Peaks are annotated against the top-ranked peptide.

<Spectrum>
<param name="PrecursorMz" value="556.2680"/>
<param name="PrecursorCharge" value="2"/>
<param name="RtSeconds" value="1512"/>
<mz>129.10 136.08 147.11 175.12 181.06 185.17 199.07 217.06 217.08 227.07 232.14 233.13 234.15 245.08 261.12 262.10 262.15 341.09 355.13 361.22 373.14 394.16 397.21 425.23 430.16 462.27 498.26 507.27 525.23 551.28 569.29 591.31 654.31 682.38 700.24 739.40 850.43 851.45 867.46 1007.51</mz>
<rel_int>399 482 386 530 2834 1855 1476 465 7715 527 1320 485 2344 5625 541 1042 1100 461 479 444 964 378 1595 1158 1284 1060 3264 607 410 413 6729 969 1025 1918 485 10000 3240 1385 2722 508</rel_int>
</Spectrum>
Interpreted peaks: y1+ = 147.11, y2+ = 234.15, y3+ = 397.21, y4+ = 498.26, y5+ = 569.29, y6+ = 682.38, y7+ = 739.40, y8+ = 867.46, b2+ = 245.08, b3+ = 373.14, b4+ = 430.16, y1-H2O+ = 129.10, y5-H2O+ = 551.28, y8-NH3+ = 850.43, y8-H2O++ = 425.23, b2-H2O+ = 227.07, b3-H2O+ = 355.13, b5-H2O+ = 525.23, a2+ = 217.08, Y immonium = 136.08
Candidates, best first:
1. DEQGLATYSK: very high
PTMs: none; Formula: C47H74N12O19; Matched intensity: 73%; Bond coverage: 8 of 9; Protein: Carboxypeptidase D (CPD, O75976); Organism: Homo sapiens

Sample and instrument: The sample was taken from Homo sapiens. The fragmentation method was HCD.